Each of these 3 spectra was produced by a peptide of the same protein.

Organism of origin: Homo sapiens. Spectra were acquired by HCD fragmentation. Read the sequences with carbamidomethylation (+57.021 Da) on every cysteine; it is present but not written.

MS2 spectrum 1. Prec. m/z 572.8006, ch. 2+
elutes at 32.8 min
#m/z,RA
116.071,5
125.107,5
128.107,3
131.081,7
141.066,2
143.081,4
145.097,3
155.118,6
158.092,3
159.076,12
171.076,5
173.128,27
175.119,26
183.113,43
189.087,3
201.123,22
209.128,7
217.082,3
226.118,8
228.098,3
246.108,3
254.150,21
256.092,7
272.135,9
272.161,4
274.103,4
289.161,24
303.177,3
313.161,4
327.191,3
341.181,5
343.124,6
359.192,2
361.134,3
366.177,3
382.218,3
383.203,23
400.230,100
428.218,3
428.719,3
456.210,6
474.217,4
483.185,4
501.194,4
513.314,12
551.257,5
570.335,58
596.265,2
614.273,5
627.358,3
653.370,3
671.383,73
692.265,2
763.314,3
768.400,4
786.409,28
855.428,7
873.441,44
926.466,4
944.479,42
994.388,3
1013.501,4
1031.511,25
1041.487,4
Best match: LSASDTGLPQR [99%]
Peak identities:
- 175.119: y1
- 303.177: y2
- 400.230: y3
- 513.314: y4
- 570.335: y5
- 671.383: y6
- 786.409: y7
- 873.441: y8
- 944.479: y9
- 1031.511: y10
- 201.123: b2
- 272.161: b3
- 359.192: b4
- 474.217: b5
- 158.092: y1-NH3
- 382.218: y3-H2O
- 383.203: y3-NH3
- 653.370: y6-H2O
- 327.191: y6-H2O++
- 768.400: y7-H2O
- 855.428: y8-H2O
- 428.218: y8-H2O++
- 926.466: y9-H2O
- 1013.501: y10-H2O
- 183.113: b2-H2O
- 254.150: b3-H2O
- 341.181: b4-H2O
- 456.210: b5-H2O
- 614.273: b7-H2O
- 173.128: a2
- 131.081: int(SA-CO)
- 141.066: int(SA-H2O)
- 159.076: int(SA)
- 189.087: int(DT-CO)
- 217.082: int(DT)
- 226.118: int(PQ)
- 228.098: int(SAS-H2O)
- 246.108: int(SAS)
- 256.092: int(ASD-H2O)
- 274.103: int(ASD)
- 361.134: int(SASD)
- 428.719: y8-H2O++ M+1

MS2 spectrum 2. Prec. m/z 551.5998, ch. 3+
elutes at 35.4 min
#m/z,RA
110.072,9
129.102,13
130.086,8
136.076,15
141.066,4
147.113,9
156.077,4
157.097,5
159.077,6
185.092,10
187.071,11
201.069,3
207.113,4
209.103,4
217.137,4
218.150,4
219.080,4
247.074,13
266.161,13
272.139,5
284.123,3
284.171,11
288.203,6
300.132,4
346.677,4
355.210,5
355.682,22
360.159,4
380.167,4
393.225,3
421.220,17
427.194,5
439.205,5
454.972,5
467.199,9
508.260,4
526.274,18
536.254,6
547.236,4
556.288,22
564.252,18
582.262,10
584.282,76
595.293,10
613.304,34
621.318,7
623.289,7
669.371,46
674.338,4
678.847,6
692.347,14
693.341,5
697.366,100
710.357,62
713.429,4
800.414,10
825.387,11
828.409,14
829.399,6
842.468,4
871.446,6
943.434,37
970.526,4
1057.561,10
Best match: RTYYLMDPSGNAHK [99%]
Peak identities:
- 147.113: y1
- 284.171: y2
- 355.210: y3
- 526.274: y5
- 613.304: y6
- 710.357: y7
- 355.682: y7++
- 825.387: y8
- 421.220: b3
- 584.282: b4
- 697.366: b5
- 828.409: b6
- 943.434: b7
- 129.102: y1-H2O
- 130.086: y1-NH3
- 266.161: y2-H2O
- 595.293: y6-H2O
- 692.347: y7-H2O
- 346.677: y7-H2O++
- 393.225: a3
- 556.288: a4
- 669.371: a5
- 800.414: a6
- 157.097: int(PS-CO)
- 185.092: int(PS)
- 209.103: int(AH)
- 219.080: int(MD-CO)
- 247.074: int(MD)
- 360.159: int(LMD)
- 380.167: int(GNAH)
- 427.194: int(PSGNA)
- 564.252: int(PSGNAH)
- 110.072: immonium H
- 136.076: immonium Y

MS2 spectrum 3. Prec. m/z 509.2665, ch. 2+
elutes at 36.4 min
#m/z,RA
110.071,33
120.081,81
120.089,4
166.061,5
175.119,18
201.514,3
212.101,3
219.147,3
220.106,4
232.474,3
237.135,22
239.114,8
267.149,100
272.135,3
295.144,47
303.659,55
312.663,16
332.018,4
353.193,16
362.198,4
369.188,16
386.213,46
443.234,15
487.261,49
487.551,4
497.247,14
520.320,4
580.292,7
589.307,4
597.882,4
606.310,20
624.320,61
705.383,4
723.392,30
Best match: FFVHTPNR [99%]
Peak identities:
- 175.119: y1
- 386.213: y3
- 487.261: y4
- 624.320: y5
- 312.663: y5++
- 723.392: y6
- 362.198: y6++
- 295.144: b2
- 272.135: y2-NH3
- 369.188: y3-NH3
- 606.310: y5-H2O
- 303.659: y5-H2O++
- 705.383: y6-H2O
- 353.193: y6-H2O++
- 267.149: a2
- 212.101: int(PN)
- 237.135: int(VH)
- 239.114: int(HT)
- 110.071: immonium H
- 120.081: immonium F

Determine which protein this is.
3-phosphoinositide-dependent protein kinase 1 (PDPK1, O15530).

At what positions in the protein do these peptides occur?
LSASDTGLPQR (397-407), FFVHTPNR (514-521), RTYYLMDPSGNAHK (521-534).

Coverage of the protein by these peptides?
Sequence coverage is 6% (32 of 556 residues).